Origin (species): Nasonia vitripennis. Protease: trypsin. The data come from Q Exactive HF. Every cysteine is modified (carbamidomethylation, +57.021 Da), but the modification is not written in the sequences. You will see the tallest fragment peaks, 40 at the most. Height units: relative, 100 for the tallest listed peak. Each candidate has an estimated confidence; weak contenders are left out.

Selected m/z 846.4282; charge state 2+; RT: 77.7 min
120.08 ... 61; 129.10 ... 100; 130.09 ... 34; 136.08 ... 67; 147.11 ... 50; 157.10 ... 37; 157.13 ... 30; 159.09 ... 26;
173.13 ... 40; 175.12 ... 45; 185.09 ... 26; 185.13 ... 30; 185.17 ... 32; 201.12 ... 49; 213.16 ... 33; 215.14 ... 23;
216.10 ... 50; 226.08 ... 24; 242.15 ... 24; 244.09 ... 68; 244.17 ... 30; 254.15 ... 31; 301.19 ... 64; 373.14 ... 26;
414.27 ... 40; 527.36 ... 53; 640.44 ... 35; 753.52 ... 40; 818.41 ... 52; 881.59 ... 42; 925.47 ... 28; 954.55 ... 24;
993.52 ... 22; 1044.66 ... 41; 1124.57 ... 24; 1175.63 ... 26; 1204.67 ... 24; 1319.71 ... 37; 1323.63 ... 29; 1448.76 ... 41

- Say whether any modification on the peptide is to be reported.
  Modifications to report: none.

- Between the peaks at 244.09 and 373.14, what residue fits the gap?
  They sit 129.05 apart, and that matches glutamate (E) (residue mass 129.04).

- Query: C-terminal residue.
  That is lysine (K).

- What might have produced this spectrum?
  NEEDCYQLIILGPK (0.90)

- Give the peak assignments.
  y1 147.11, y2 244.17, y3 301.19, y4 414.27, y5 527.36, y6 640.44, y7 753.52, y8 881.59, y9 1044.66, y10 1204.67, y11 1319.71, y12 1448.76, b2 244.09, b3 373.14, y1-H2O 129.10, y1-NH3 130.09, b2-H2O 226.08, a2 216.10, internal QL 242.15, immonium Y 136.08

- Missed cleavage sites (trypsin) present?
  No, none.

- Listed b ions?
  b2 and b3.

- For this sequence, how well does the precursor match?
  Expected m/z 846.4191; deviation +10.8 ppm.

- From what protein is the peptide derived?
  non-specific serine/threonine protein kinase (A0A7M7T6N7), residues 2149 to 2162; the same sequence is also encoded elsewhere (other genes: 9).